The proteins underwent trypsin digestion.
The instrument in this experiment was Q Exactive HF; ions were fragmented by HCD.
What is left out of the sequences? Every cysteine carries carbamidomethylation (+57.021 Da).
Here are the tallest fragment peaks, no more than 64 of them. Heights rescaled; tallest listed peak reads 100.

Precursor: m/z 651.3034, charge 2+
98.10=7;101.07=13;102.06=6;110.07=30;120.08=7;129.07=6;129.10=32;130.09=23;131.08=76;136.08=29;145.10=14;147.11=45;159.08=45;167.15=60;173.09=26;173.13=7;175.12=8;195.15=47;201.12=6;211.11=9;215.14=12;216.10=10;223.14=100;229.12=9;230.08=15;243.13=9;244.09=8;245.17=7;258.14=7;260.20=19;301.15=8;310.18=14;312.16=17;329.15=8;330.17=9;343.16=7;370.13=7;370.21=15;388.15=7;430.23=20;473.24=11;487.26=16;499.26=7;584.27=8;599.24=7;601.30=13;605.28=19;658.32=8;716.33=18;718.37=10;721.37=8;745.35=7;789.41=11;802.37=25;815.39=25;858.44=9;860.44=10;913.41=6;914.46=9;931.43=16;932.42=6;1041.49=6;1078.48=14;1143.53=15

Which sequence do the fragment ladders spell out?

The neutral mass is 1300.592 Da for the 2+ precursor at m/z 651.3034.

y ladder (C-terminus first), start = water + proton (19.018):
y1 147.11: +128.09 = K
y2 310.18: +163.07 = Y
y3 473.24: +163.06 = Y
y4 601.30: +128.06 = Q
y5 716.33: +115.03 = D
y6 815.39: +99.06 = V
y7 914.46: +99.07 = V
y? 1143.53: +229.07 = a gap consistent with D + N
Interval from the last y ion to the full peptide (MH+): 158.07 = a gap consistent with A + S, or G + T

b ladder, starting at 1.007 for a proton, read from the N-terminus:
b2 159.08: +158.07 = a gap consistent with A + S, or G + T
b3 216.10: +57.02 = G
b5 388.15: +172.05 = a gap consistent with D + G

Reading, N- to C-terminus: [158.07]G[172.05]VVDQYYK (unresolved stretches are given as masses).

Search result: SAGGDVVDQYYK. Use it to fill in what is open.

SA weighs 158.069, for the gap of 158.07.
GD weighs 172.048, for the gap of 172.05.
The whole peptide comes to 1300.594 Da, against 1300.592 measured.

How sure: 99%
Fragment annotation: immonium Q = 101.07, y1-H2O = 129.10, y1-NH3 = 130.09, a2 = 131.08, immonium Y = 136.08, y1 = 147.11, b2 = 159.08, b3 = 216.10, internal GGD = 230.08, y2 = 310.18, internal GGDV = 329.15, internal VDQ = 343.16, b5-H2O = 370.13, b5 = 388.15, y3 = 473.24, y4-NH3 = 584.27, y4 = 601.30, y5 = 716.33, y6 = 815.39, y7 = 914.46, y10 = 1143.53